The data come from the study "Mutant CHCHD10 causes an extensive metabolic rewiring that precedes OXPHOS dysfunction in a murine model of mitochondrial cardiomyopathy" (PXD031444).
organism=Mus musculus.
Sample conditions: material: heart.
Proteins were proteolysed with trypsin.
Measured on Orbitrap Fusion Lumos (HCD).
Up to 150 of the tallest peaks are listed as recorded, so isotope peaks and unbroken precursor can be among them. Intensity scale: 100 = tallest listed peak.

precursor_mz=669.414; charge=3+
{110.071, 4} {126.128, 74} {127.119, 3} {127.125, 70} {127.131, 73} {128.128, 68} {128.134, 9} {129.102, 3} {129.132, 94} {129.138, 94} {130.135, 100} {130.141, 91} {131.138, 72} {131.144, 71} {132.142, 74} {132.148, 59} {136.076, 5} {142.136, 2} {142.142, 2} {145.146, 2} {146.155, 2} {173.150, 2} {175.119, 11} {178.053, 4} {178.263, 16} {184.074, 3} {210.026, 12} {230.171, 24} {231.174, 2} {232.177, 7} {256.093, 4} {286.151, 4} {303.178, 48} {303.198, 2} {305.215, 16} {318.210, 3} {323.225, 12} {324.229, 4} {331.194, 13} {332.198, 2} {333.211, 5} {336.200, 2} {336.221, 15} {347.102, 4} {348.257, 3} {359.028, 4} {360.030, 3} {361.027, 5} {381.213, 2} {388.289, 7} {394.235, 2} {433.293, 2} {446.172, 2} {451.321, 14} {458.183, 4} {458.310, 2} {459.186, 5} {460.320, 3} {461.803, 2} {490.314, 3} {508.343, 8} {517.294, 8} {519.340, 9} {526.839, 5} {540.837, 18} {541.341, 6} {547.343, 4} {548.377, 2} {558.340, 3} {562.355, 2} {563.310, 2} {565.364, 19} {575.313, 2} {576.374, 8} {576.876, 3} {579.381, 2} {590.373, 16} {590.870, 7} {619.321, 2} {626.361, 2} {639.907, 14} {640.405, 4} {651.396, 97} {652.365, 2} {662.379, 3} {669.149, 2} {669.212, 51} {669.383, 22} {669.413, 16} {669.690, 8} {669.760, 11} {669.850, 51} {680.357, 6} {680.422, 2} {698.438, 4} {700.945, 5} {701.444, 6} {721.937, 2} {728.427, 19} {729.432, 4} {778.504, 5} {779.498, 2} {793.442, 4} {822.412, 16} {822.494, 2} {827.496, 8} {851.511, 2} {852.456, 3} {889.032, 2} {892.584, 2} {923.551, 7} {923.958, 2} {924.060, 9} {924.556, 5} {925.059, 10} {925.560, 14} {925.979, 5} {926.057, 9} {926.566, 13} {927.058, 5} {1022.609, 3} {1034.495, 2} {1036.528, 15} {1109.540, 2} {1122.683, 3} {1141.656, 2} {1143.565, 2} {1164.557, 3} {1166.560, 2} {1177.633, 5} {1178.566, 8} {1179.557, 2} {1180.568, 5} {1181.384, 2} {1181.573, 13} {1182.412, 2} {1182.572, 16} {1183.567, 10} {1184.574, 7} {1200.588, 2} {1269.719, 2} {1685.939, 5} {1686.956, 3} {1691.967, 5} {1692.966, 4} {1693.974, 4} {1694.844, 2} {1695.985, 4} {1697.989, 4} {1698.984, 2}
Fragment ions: {"451.321": "y1 +K[TMTpro]", "508.343": "y2 +G", "565.364": "y3 +G", "728.427": "y4 +Y", "827.496": "y5 +V", "1141.656": "y9", "1269.719": "y10 +Q", "433.293": "b2^2 +[TMTpro]-K[TMTpro]Q", "461.803": "b3^2 +G", "490.314": "b4^2 +G", "540.837": "b5^2 +T", "590.373": "b6^2 +V", "639.907": "b7^2 +V", "626.361": "y10-H2O^2", "669.413": "precursor^3", "136.076": "Y immonium", "305.215": "intact tag", "126.128": "reporter", "127.119": "reporter", "127.125": "reporter", "127.131": "reporter", "128.128": "reporter", "128.134": "reporter", "129.132": "reporter", "129.138": "reporter", "130.135": "reporter", "130.141": "reporter", "131.138": "reporter", "131.144": "reporter", "132.142": "reporter", "132.148": "reporter", "541.341": "b5^2 M+1", "590.870": "b6^2 M+1", "640.405": "b7^2 M+1", "729.432": "y4 M+1"}
Proposed peptides:
* [TMTpro]-K[TMTpro]QGGTVVYGGK[TMTpro], probability 0.99
Modifications: a TMTpro tag on the N-terminus, a TMTpro tag on K1 and a TMTpro tag on K11; Monoisotopic mass: 2005.2142 Da; Intensity explained: 58%; Bond coverage: 10 of 10; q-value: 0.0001; Protein match: Alpha-aminoadipic semialdehyde dehydrogenase (Aldh7a1, Q9DBF1); Measured neutral mass: 2005.220 Da; Order taken from the database: none